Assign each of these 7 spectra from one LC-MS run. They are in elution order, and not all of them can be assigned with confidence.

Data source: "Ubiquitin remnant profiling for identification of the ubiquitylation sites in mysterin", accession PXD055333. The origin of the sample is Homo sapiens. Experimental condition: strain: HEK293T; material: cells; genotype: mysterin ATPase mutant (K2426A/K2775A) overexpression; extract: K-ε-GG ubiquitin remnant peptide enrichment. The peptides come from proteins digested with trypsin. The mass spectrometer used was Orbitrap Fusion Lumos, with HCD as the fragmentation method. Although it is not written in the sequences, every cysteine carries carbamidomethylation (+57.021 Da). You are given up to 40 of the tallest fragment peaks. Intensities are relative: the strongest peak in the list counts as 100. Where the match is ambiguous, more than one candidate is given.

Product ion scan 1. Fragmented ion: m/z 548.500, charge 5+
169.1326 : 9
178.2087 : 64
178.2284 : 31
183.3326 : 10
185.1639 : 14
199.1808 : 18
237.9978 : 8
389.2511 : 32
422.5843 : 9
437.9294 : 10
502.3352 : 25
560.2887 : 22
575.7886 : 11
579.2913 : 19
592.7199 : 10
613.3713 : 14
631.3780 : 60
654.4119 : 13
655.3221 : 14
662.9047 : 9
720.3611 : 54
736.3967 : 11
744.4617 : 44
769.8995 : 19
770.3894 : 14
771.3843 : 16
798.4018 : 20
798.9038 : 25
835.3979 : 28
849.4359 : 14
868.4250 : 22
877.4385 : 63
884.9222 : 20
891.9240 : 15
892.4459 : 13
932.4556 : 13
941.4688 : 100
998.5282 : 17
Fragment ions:
y2: 389.2511
y3: 502.3352
y4: 631.3780
y5: 744.4617
b12++: 720.3611
b13++: 769.8995
b14++: 798.4018
b16++: 877.4385
b18++: 941.4688
y4-H2O: 613.3713
b18-H2O++: 932.4556
a2: 185.1639
b14++ isotope: 798.9038
Suggested sequence: IVSRPEELREDDVGTGAGLLEIK(gg)K (85%)
Elemental formula: C117H200N34O41; Organism: Homo sapiens; Stretches of unproven order: I1-D12, T15-G16, A17-G18, K23-K24

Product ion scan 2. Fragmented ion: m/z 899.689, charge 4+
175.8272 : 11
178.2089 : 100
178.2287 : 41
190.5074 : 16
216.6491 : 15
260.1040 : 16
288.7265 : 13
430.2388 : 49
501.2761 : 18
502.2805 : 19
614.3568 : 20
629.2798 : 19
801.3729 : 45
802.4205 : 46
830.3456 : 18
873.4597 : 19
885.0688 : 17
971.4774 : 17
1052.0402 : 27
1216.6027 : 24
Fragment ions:
y4: 430.2388
y5: 501.2761
y6: 614.3568
y8: 802.4205
y9: 873.4597
y13: 1216.6027
b2: 260.1040
Suggested sequence: MQTDKPFDQTTISLQMGTNK(gg)GASQAGMLAPGTR (45%); MQTDK(gg)PFDQTTISLQMGTNKGASQAGMLAPGTR (40%)
Positional isomers that this scan does not fully resolve.
Organism: Homo sapiens

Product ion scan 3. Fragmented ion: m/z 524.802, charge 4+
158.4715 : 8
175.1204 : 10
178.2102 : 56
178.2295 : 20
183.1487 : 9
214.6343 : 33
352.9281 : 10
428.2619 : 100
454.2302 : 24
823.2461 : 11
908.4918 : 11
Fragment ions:
y1: 175.1204
y4: 428.2619
y4++: 214.6343
a2: 183.1487
int. PLQD: 454.2302
Suggested sequence: LPLQDVYK(gg)IGGIGTVPVGR (60%)

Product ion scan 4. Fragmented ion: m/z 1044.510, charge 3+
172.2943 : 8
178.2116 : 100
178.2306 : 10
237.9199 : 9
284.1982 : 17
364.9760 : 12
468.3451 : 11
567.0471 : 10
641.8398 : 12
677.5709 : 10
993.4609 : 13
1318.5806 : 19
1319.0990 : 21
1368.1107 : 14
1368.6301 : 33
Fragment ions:
y24++: 1318.5806
y25++: 1368.1107
b3: 284.1982
Suggested sequence: VAILVDDMADTCGTICHAADK(gg)LLSAGATK (50%); VAILVDDMADTCGTICHAADKLLSAGATK(gg) (5%)
Positional isomers that this scan does not fully resolve.

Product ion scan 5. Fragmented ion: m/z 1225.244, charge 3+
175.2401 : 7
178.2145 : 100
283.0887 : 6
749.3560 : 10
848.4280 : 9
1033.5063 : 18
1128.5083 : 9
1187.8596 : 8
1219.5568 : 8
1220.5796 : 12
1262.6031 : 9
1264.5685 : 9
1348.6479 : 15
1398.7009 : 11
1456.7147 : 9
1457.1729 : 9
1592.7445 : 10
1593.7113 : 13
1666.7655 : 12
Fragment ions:
y6: 749.3560
y7: 848.4280
y9: 1033.5063
y12: 1348.6479
b21++: 1264.5685
b27++: 1592.7445
parent-NH3+++: 1219.5568
Suggested sequence: GLATFCLDK(gg)DALRDEYDDLSDLNAVQMESVR (60%)

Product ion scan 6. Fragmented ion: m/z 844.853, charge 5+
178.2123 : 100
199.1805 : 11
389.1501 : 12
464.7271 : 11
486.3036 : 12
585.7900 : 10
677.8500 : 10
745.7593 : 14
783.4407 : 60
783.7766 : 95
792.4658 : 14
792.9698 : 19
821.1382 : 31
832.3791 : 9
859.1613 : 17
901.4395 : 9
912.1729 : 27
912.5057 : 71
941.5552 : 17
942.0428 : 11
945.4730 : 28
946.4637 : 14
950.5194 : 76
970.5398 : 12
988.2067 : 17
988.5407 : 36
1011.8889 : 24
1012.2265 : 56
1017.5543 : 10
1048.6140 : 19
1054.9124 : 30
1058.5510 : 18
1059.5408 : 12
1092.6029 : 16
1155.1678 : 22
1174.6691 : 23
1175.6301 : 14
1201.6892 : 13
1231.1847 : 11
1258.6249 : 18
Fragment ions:
y12++: 792.4658
y19++: 1174.6691
y19+++: 783.4407
y20++: 1231.1847
y20+++: 821.1382
y22+++: 912.1729
y23+++: 950.5194
y24+++: 988.2067
y25+++: 1011.8889
y26+++: 1054.9124
y27+++: 1092.6029
b9: 832.3791
b10: 945.4730
b11: 1058.5510
b13: 1258.6249
b10-NH3++: 464.7271
b12-NH3++: 585.7900
b14-NH3++: 677.8500
int. LDC: 389.1501
y19+++ isotope: 783.7766
y12++ isotope: 792.9698
y22+++ isotope: 912.5057
y24+++ isotope: 988.5407
y25+++ isotope: 1012.2265
Suggested sequence: KDGNASGTTLLEALDCILPPTRPTDKPLRLPLQDVYK(gg) (45%); KDGNASGTTLLEALDCILPPTRPTDK(gg)PLRLPLQDVYK (45%)
Positional isomers that this scan does not fully resolve.

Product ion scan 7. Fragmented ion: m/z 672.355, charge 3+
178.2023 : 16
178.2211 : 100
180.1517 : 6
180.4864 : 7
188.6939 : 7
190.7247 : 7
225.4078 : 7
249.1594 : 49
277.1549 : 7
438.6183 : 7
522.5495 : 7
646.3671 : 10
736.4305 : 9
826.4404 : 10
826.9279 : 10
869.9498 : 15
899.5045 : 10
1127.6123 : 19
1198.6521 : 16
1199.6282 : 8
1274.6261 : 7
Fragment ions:
y5: 736.4305
y6: 899.5045
y8: 1127.6123
y9: 1198.6521
y13++: 826.4404
y14++: 869.9498
b2: 277.1549
a2: 249.1594
Suggested sequence: YISPDQLADLYK(gg)SFIK (85%); YISPDQLADLYKSFIK(gg) (5%)
Positional isomers that this scan does not fully resolve.
Elemental formula: C94H143N21O28; Organism: Homo sapiens; Stretches of unproven order: Y1-I2, P4-L7, D9-L10, K12-K16